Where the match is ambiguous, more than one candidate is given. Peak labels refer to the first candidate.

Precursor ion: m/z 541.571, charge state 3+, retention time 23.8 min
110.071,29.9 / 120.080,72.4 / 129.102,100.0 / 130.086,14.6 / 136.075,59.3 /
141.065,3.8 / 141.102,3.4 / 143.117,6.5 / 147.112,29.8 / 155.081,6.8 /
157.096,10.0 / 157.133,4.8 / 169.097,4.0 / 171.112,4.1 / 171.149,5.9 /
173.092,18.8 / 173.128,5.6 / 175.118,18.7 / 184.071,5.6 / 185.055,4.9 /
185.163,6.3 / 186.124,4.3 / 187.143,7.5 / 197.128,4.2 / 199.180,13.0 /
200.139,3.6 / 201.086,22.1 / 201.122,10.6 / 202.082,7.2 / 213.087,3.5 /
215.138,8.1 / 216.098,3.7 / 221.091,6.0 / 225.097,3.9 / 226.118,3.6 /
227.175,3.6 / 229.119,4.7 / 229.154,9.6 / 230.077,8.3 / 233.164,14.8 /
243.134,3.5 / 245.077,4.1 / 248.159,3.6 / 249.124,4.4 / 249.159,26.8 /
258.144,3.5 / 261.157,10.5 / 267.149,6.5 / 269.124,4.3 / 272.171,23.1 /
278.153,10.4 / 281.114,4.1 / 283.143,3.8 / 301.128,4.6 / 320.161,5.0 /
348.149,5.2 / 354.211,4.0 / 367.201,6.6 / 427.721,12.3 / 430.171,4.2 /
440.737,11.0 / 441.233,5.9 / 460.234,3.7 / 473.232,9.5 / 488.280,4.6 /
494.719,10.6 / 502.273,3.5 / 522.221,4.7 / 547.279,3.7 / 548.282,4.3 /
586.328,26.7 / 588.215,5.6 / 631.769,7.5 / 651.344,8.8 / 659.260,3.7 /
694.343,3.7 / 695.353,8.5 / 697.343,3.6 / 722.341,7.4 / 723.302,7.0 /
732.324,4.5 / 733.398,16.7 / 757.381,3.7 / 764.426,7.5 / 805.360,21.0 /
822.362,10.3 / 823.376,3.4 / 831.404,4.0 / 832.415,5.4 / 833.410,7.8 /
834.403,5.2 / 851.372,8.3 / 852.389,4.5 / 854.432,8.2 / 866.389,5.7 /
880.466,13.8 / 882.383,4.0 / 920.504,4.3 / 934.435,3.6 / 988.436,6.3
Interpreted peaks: y_1 +K 147.11; y_2 +M 278.15; y_4 +DE 522.22; y_6 +SI 722.34; y_7 +E 851.37; y_8 +H 988.44; y_8^2 494.72; b_2 +ND 230.08; y_1-H2O 129.10; y_1-NH3 130.09; y_10-H2O^2 631.77; a_2 202.08; EYH internal 430.17; imm(H) 110.07; imm(Y) 136.08
Peptide call: NDIEYHESIDEMK [0.90]
PTMs: none; Elemental formula: C68H103N17O27S; Calculated mass: 1621.6930 Da; Intensity explained: 31%; Neutral mass: 1621.691 Da; Residues whose order the peaks leave open: N1-D2, I3-Y5, S8-I9, D10-E11

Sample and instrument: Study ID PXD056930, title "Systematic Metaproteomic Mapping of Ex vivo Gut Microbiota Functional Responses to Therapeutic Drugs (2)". Digestion enzyme: trypsin. Spectra were acquired by HCD fragmentation; the instrument was Orbitrap Exploris 480.